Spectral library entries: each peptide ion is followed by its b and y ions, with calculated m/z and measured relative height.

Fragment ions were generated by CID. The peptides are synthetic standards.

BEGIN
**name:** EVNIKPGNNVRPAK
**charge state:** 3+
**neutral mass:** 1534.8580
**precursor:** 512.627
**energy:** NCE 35
No.,Ion m/z,height,ion
1,147.113,6,y1
2,158.105,1,y3++
3,218.150,3,y2
4,229.118,43,b2
5,236.156,2,y4++
6,285.690,8,y5++
7,292.674,2,b5++
8,315.203,24,y3
9,341.200,5,b6++
10,343.161,39,b3
11,426.732,21,b8++
12,428.243,31,y8++
13,456.245,38,b4
14,471.304,105,y4
15,476.770,490,y9++
16,533.288,26,b10++
17,540.817,534,y10++
18,570.372,34,y5
19,584.340,7,b5
20,597.359,199,y11++
21,611.339,25,b11++
22,654.381,999,y12++
23,659.865,11,b12++
24,681.393,10,b6
25,684.415,19,y6
26,695.383,182,b13++
27,738.414,3,b7
28,798.458,6,y7
29,852.457,2,b8
30,855.480,8,y8
31,952.532,29,y9
32,1080.627,1,y10
END

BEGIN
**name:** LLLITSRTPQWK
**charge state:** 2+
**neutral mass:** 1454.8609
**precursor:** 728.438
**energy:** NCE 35
No.,Ion m/z,height,ion
1,227.175,229,b2
2,333.192,226,y2
3,340.259,270,b3
4,399.266,18,b7++
5,408.230,35,y6++
6,453.344,54,b4
7,461.251,28,y3
8,498.316,42,b9++
9,502.270,181,y8++
10,554.391,166,b5
11,558.303,635,y4
12,558.812,635,y9++
13,562.345,52,b10++
14,615.354,611,y10++
15,641.423,123,b6
16,655.385,202,b11++
17,659.351,195,y5
18,671.896,416,y11++
19,797.524,381,b7
20,815.452,140,y6
21,898.572,561,b8
22,902.484,361,y7
23,995.625,39,b9
24,1003.532,999,y8
25,1116.616,381,y9
26,1123.683,611,b10
27,1229.700,237,y10
28,1309.763,305,b11
END

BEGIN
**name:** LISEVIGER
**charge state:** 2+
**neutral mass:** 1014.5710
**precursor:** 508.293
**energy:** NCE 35
No.,Ion m/z,height,ion
1,175.119,15,y1
2,227.175,213,b2
3,287.171,2,y5++
4,304.162,37,y2
5,314.207,30,b3
6,361.183,224,y3
7,395.209,28,y7++
8,443.250,46,b4
9,451.751,5,y8++
10,474.267,168,y4
11,542.318,100,b5
12,573.336,83,y5
13,655.403,135,b6
14,702.378,52,y6
15,712.424,26,b7
16,789.410,999,y7
17,841.467,23,b8
18,902.494,10,y8
END

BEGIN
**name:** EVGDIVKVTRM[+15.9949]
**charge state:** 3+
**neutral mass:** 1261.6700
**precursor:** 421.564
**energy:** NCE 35
No.,Ion m/z,height,ion
1,161.581,1,y2++
2,166.053,66,y1
3,212.105,53,y3++
4,229.118,11,b2
5,261.639,238,y4++
6,286.140,1,b3
7,322.154,75,y2
8,325.686,307,y5++
9,371.211,3,b7++
10,375.221,402,y6++
11,420.745,1,b8++
12,423.202,107,y3
13,431.763,647,y7++
14,471.269,1,b9++
15,489.276,87,y8++
16,514.251,4,b5
17,517.787,999,y9++
18,522.270,193,y4
19,549.319,285,b10++
20,567.321,15,y10++
21,613.319,1,b6
22,650.365,3,y5
23,749.434,1,y6
24,840.483,1,b8
END

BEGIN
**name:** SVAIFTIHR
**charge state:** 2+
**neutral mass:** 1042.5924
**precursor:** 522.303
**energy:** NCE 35
No.,Ion m/z,height,ion
1,175.119,93,y1
2,187.108,198,b2
3,258.145,378,b3
4,263.658,4,y4++
5,312.178,123,y2
6,337.193,83,y5++
7,371.229,128,b4
8,393.735,147,y6++
9,425.262,134,y3
10,429.253,915,y7++
11,435.248,8,b8++
12,478.787,56,y8++
13,518.297,1,b5
14,526.310,64,y4
15,619.345,18,b6
16,673.378,999,y5
17,732.429,8,b7
18,786.462,223,y6
19,857.499,331,y7
20,869.488,74,b8
END

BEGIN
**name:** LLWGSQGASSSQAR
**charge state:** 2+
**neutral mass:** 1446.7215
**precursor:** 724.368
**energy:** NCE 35
No.,Ion m/z,height,ion
1,227.175,15,b2
2,246.156,19,y2
3,374.215,33,y3
4,413.255,40,b3
5,446.218,1,y9++
6,461.247,90,y4
7,470.276,60,b4
8,489.734,7,y10++
9,548.279,112,y5
10,557.308,30,b5
11,611.284,999,y12++
12,635.311,256,y6
13,667.826,86,y13++
14,685.367,102,b6
15,706.348,228,y7
16,742.388,19,b7
17,763.369,334,y8
18,813.425,81,b8
19,891.428,120,y9
20,900.457,38,b9
21,978.460,109,y10
22,987.489,22,b10
23,1035.481,260,y11
24,1074.521,11,b11
25,1202.580,21,b12
26,1221.561,62,y12
27,1273.617,19,b13
28,1334.645,1,y13
END

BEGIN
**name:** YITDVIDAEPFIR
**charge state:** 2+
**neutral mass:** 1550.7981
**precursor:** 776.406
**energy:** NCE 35
No.,Ion m/z,height,ion
1,277.155,62,b2
2,288.203,15,y2
3,378.202,45,b3
4,424.219,1,y7++
5,435.271,17,y3
6,493.229,91,b4
7,530.295,8,y9++
8,532.324,969,y4
9,587.809,1,y10++
10,592.298,418,b5
11,638.333,79,y11++
12,661.367,460,y5
13,694.875,6,y12++
14,705.382,280,b6
15,732.404,288,y6
16,820.409,127,b7
17,847.431,817,y7
18,891.446,195,b8
19,960.515,999,y8
20,1020.488,455,b9
21,1059.583,108,y9
22,1117.541,8,b10
23,1174.610,101,y10
24,1264.610,14,b11
25,1275.658,286,y11
26,1377.694,65,b12
27,1388.742,1,y12
END

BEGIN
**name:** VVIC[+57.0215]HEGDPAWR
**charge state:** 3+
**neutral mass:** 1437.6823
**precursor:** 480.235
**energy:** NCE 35
No.,Ion m/z,height,ion
1,175.119,3,y1
2,181.103,1,y2++
3,199.144,82,b2
4,265.148,64,y4++
5,305.163,3,b5++
6,312.228,7,b3
7,322.661,3,y5++
8,361.198,12,y2
9,369.684,4,b6++
10,398.195,3,b7++
11,432.235,12,y3
12,455.708,66,b8++
13,472.259,11,b4
14,484.223,5,y8++
15,504.234,3,b9++
16,529.288,71,y4
17,539.753,6,b10++
18,564.238,62,y9++
19,609.318,2,b5
20,620.780,999,y10++
21,632.793,1,b11++
22,644.315,6,y5
23,670.314,74,y11++
24,701.337,5,y6
25,795.382,2,b7
26,830.379,5,y7
27,910.409,20,b8
28,967.438,2,y8
29,1078.499,1,b10
END

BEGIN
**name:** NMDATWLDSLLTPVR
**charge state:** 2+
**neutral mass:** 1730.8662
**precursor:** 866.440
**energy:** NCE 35
No.,Ion m/z,height,ion
1,246.091,6,b2
2,274.187,7,y2
3,361.118,43,b3
4,371.240,520,y3
5,393.248,4,y7++
6,432.155,51,b4
7,472.288,999,y4
8,533.202,87,b5
9,585.372,293,y5
10,600.343,25,y10++
11,686.385,3,y12++
12,698.456,108,y6
13,719.282,122,b6
14,743.899,18,y13++
15,785.488,197,y7
16,809.419,116,y14++
17,832.366,93,b7
18,900.515,400,y8
19,947.393,100,b8
20,1013.599,414,y9
21,1034.425,51,b9
22,1147.509,122,b10
23,1199.678,304,y10
24,1260.593,471,b11
25,1300.726,189,y11
26,1361.641,318,b12
27,1371.763,51,y12
28,1458.693,6,b13
29,1486.790,47,y13
30,1557.762,31,b14
31,1617.830,2,y14
END